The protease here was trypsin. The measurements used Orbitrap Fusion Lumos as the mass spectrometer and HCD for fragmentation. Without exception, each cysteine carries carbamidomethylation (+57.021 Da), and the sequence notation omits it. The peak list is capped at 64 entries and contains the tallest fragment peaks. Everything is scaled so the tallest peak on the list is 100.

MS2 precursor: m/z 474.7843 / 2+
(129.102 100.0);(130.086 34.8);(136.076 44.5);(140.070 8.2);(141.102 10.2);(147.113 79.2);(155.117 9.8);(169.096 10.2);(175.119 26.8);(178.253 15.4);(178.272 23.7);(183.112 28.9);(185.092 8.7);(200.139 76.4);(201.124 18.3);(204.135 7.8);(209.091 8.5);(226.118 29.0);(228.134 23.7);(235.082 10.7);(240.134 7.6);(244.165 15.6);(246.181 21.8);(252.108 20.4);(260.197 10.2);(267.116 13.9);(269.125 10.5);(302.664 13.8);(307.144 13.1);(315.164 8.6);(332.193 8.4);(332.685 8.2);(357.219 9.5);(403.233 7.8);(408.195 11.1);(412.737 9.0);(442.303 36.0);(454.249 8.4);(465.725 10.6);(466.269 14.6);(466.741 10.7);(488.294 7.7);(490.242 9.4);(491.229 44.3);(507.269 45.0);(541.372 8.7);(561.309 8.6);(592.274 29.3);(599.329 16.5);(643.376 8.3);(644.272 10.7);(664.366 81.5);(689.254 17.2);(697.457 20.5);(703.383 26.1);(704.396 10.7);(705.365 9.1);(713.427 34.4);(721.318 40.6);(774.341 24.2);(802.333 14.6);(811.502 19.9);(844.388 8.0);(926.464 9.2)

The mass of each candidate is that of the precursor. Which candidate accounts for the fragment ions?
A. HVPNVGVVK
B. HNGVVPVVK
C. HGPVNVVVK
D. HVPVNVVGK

B, sequence HNGVVPVVK. Ion matches (b and y): 5 for A, 11 for B, 5 for C and 3 for D.

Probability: 0.99
Peak identities: 147.113 y1, 246.181 y2, 442.303 y4, 541.372 y5, 697.457 y7, 811.502 y8, 252.108 b2, 408.195 b4, 507.269 b5, 302.664 b6(2+), 703.383 b7, 129.102 y1-H2O, 130.086 y1-NH3, 235.082 b2-NH3, 490.242 b5-NH3, 466.269 precursor-NH3(2+)